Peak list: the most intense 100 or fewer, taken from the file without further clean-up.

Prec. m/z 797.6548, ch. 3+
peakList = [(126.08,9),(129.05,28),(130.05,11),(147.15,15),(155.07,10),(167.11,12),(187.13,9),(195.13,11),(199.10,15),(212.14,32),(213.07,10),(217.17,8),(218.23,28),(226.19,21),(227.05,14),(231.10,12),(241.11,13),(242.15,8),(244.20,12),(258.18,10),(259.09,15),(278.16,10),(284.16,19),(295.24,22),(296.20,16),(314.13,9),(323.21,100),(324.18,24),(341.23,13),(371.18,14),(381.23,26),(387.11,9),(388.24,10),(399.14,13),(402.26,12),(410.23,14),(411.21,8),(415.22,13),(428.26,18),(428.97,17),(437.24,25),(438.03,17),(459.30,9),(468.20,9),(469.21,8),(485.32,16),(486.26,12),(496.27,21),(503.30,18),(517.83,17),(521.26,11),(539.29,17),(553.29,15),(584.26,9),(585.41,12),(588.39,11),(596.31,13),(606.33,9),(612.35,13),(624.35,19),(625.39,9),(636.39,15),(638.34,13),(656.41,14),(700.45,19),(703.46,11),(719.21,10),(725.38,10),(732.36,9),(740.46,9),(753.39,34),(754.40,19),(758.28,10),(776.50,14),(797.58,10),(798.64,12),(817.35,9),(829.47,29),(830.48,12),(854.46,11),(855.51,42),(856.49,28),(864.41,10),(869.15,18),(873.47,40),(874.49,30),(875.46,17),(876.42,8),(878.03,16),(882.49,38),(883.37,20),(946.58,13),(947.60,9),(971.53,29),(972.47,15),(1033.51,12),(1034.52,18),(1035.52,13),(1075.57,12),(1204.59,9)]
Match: ESPPQPPADDGAEEPGSETS(ph)DAK
Confidence: 55%
Next best: ESPPQPPADDGAEEPGSET(ph)SDAK - 30%; ESPPQPPADDGAEEPGS(ph)ETSDAK - 15%
These differ only in where the modification sits.
From protein: Microtubule-associated protein tau (Mapt, P10637)
Organism: Mus musculus
Measured neutral mass: 2389.943 Da
Peak assignments (top candidate):
  147.15 y1
  218.23 y2
  817.35 y7
  971.53 y9
  217.17 b2
  314.13 b3
  539.29 b5
  636.39 b6
  1034.52 b10
  946.58 b19++
  402.26 y4-H3PO4
  503.30 y5-H3PO4
  873.47 y9-H3PO4
  776.50 y8-H3PO4 or a8
  972.47 y9 iso1
  1035.52 b10 iso1

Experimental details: The origin of the sample is Mus musculus. Instrument of acquisition: Orbitrap Fusion Lumos. MS2 resolution: low (0.5 m/z tolerance).